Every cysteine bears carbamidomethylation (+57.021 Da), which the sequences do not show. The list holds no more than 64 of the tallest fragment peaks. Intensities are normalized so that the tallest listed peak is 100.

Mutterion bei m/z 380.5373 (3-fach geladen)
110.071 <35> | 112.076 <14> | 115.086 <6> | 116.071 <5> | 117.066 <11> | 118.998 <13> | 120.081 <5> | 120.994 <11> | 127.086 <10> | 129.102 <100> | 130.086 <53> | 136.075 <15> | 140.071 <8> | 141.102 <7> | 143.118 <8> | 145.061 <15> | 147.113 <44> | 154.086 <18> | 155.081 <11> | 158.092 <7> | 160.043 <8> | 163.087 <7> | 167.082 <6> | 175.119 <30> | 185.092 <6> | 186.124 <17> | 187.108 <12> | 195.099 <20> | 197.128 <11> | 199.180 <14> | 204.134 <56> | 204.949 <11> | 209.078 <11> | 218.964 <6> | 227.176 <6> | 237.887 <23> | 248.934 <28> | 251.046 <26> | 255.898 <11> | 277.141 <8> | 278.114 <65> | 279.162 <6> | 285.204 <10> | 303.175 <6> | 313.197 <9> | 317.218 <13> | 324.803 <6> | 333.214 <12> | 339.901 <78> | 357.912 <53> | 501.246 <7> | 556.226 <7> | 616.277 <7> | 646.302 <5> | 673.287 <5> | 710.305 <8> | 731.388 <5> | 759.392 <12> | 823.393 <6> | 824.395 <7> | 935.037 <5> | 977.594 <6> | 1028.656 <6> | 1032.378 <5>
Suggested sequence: HRDM[Oxidation]PGIIGK [0.99]
Modifications: oxidation on M4; Molecular formula: C48H82N16O14S; Calculated mass: 1138.5917 Da; Share of listed intensity explained: 35%; Cleavages seen: 5 of 9; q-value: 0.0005; Source protein: D-3-phosphoglycerate dehydrogenase (Synpcc7942_1501, Q31N38); Residues whose order the peaks leave open: H1-M4, P5-G6
Assignments: 110.071 [imm(H)]; 129.102 [y1-H2O]; 130.086 [y1-NH3]; 147.113 [y1]; 186.124 [y2-H2O]; 187.108 [y2-NH3]; 204.134 [y2]; 277.141 [b2-NH3]; 317.218 [y3]; 556.226 [b4]; 646.302 [b6-CH4SO]; 710.305 [b6]; 759.392 [b7-CH4SO]; 823.393 [b7]

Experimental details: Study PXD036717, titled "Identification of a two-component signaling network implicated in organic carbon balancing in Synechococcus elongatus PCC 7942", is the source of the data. organism=Synechococcus elongatus PCC 7942 = FACHB-805. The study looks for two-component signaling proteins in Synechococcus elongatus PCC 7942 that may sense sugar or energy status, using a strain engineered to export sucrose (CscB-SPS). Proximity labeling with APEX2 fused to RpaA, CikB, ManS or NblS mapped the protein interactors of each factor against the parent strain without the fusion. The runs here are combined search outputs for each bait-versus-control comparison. Proteolysis: trypsin. Acquisition instrument: Q Exactive. The peak lists were processed by MaxQuant, which moves fragments of known charge to their 1+ m/z.